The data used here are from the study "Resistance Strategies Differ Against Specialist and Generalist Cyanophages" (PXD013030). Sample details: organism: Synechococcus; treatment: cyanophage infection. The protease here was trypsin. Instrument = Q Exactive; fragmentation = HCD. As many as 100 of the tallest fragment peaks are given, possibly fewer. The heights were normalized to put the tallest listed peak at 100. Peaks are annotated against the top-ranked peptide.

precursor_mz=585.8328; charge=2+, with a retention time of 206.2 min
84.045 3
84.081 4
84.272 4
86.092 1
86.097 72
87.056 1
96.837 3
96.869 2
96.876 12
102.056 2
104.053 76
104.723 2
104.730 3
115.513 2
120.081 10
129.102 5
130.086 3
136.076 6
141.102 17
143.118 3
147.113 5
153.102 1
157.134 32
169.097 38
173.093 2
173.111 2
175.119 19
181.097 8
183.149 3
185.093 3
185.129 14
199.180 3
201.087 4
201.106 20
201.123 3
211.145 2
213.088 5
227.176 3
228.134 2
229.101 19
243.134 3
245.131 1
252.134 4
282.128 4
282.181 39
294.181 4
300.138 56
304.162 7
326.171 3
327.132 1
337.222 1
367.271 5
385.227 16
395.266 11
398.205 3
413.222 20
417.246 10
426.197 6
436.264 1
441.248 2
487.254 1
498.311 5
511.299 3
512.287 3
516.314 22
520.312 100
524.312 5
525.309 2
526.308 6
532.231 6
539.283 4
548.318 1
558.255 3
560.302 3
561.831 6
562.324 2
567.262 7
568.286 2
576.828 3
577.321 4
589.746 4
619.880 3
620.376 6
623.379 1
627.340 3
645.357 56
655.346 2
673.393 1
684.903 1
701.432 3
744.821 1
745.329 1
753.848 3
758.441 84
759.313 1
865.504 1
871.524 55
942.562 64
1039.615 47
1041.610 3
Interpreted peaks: 175.119: y1 +R; 304.162: y2 +E; 417.246: y3 +L; 516.314: y4 +V; 645.357: y5 +E; 758.441: y6 +L; 871.524: y7 +L; 436.264: y7 2+; 942.562: y8 +A; 1039.615: y9 +P; 520.312: y9 2+; 229.101: b2 +MP; 300.138: b3 +A; 413.222: b4 +L; 526.308: b5 +L; 655.346: b6 +E; 627.340: y5-H2O; 282.128: b3-H2O; 201.106: a2; 385.227: a4; 498.311: a5; 576.828: precursor-H2O 2+; 577.321: precursor-NH3 2+; 141.102: internal-PA-CO; 157.134: internal-AL-CO; 169.097: internal-PA; 185.129: internal-AL; 199.180: internal-LL-CO; 227.176: internal-LL; 243.134: internal-LE; 282.181: internal-PAL; 395.266: internal-PALL; 623.379: internal-PALLEV; 84.045: imm E-H2O; 86.097: imm L/I; 102.056: imm E; 104.053: imm M
Rank 1: MPALLEVLER
How sure: 99%
Molecular formula: C52H91N13O15S
Precursor mass error: +2.7 ppm
Share of listed intensity explained: 82%
Residues the ladder does not order: none